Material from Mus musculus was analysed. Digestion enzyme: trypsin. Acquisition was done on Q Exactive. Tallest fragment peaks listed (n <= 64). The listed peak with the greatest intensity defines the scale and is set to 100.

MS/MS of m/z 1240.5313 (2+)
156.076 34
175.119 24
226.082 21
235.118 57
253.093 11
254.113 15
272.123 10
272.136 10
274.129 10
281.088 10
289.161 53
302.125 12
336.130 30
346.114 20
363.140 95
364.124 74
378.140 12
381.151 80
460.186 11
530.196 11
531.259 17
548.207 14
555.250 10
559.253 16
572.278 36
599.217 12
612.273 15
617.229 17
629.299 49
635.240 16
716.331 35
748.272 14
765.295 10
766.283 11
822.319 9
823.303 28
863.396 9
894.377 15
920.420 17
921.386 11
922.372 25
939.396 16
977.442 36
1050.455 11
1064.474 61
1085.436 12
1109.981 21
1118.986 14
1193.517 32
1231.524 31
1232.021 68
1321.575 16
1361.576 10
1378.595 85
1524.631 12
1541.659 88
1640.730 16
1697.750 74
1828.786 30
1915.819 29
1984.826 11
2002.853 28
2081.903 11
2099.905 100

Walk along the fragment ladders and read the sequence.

Precursor m/z 1240.5313, charge 2+, neutral mass 2479.048 Da.

y series, reading in from the C-terminus, initial value water plus a proton (19.018):
y1 175.119: +156.101 = R
y2 289.161: +114.042 = N
y 572.278: +283.117 = tentatively P + W, order unknown
y 629.299: +57.021 = G
y 716.331: +87.032 = S
y 863.396: +147.065 = F
y 920.420: +57.024 = G
y 977.442: +57.022 = G
y 1064.474: +87.032 = S
y 1193.517: +129.043 = E
y 1321.575: +128.058 = Q
y 1378.595: +57.020 = G
y 1541.659: +163.064 = Y
y 1640.730: +99.071 = V
y 1697.750: +57.020 = G
y 1828.786: +131.036 = M
y 1915.819: +87.033 = S
y 2002.853: +87.034 = S
y 2099.905: +97.052 = P
What is left from the last y ion to MH+: 380.15 = unidentified residues

b-ion series, N-terminus onward, starting at 1.007 (a proton):
b 381.151: +380.144 = unidentified residues
b 939.396: +558.245 = unidentified residues

These steps get as far as <380.144>PSSMGVYGQESGGFSG<283.117>NR, leaving the gaps open.

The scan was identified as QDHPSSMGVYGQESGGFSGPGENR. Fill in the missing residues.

- QDH: calculated 380.144, observed 380.144
- PGE: calculated 283.117, observed 283.117
Its calculated mass is 2479.046 Da, and the precursor gives 2479.048.

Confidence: 0.99
Assignments: y1 (175.12) | b2-H2O (226.08) | internal-HP (235.12) | internal-DH (253.09) | internal-PSS-H2O (254.11) | internal-PSS (272.12) | y2-NH3 (272.14) | y2 (289.16) | b3-H2O (363.14) | b3-NH3 (364.12) | b3 (381.15) | internal-PSSMG (460.19) | b5-NH3 (548.21) | y5-NH3 (555.25) | internal-PSSMGV (559.25) | y5 (572.28) | y6-NH3 (612.27) | y6 (629.30) | b6-NH3 (635.24) | y7 (716.33) | b7-H2O (765.30) | b7-NH3 (766.28) | b8-H2O (822.32) | b8-NH3 (823.30) | y8 (863.40) | y9 (920.42) | b9-H2O (921.39) | b9-NH3 (922.37) | b9 (939.40) | y10 (977.44) | y21^2 (1050.46) | y11 (1064.47) | b10-NH3 (1085.44) | y22-H2O^2 (1109.98) | y22^2 (1118.99) | y12 (1193.52) | parent-H2O^2 (1231.52) | parent-NH3^2 (1232.02) | y13 (1321.58) | y14-NH3 (1361.58) | y14 (1378.60) | y15-NH3 (1524.63) | y15 (1541.66) | y16 (1640.73) | y17 (1697.75) | y18 (1828.79) | y19 (1915.82) | y20-H2O (1984.83) | y20 (2002.85) | y21-H2O (2081.90) | y21 (2099.91)